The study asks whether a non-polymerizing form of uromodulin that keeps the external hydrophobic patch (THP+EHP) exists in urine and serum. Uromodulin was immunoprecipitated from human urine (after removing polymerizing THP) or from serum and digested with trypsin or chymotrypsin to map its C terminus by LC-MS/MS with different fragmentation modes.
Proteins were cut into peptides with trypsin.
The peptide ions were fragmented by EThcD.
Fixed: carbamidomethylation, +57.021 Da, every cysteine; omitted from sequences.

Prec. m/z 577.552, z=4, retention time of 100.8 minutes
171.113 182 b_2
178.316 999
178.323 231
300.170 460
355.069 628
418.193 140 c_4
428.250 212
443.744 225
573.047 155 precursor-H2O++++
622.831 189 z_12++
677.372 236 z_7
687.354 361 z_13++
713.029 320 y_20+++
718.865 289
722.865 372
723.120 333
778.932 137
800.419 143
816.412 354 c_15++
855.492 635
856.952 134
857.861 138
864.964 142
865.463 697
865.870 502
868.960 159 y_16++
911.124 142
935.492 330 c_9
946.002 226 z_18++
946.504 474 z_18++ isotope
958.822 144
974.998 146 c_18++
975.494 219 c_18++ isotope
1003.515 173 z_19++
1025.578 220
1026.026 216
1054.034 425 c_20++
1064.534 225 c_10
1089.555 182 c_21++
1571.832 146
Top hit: VADDLGIPHEVMLSHAVFTGAK, highly likely, 90%
Modified residues: none
Molecular formula: C103H163N27O31S
Monoisotopic mass: 2306.1729 Da
Explained intensity: 39%
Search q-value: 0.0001
Precursor neutral mass: 2306.179 Da
Order taken from the database: V1-A2, L5-G6, I7-H9, V11-H15, A16-F18, T19-G20